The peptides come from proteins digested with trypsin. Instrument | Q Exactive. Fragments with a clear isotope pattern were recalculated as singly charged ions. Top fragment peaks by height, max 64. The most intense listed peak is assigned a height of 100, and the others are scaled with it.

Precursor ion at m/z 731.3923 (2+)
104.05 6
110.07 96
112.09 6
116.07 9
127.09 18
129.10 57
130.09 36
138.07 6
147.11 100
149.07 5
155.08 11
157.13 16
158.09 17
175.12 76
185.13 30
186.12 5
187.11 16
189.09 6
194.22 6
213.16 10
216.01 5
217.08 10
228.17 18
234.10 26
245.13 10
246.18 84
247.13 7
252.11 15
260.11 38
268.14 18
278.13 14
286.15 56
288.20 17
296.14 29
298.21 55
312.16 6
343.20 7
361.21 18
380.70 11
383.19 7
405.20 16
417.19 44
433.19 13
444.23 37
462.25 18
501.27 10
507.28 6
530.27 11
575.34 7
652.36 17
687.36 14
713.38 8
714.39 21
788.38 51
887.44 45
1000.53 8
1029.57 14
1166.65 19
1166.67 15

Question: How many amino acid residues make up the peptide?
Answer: 13 residues.

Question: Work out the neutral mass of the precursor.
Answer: 1460.770 Da, calculated as (m/z − 1.00728) × 2.

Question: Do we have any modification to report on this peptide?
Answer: No modifications to list.

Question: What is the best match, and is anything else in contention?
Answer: GTHHQNLVLTDVK, very high, 99%

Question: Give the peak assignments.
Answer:
y1+: 147.11
y2+: 246.18
y3+: 361.21
y4+: 462.25
y5+: 575.34
y10+: 1166.65
y11++: 652.36
b3+: 296.14
b4+: 433.19
b7+: 788.38
b8+: 887.44
b8++: 444.23
b9+: 1000.53
y1-H2O+: 129.10
y1-NH3+: 130.09
y2-H2O+: 228.17
y3-H2O+: 343.20
b3-H2O+: 278.13
a3+: 268.14
a4+: 405.20
int TD-CO: 189.09
int LV: 213.16
int TD: 217.08
Imm-H: 110.07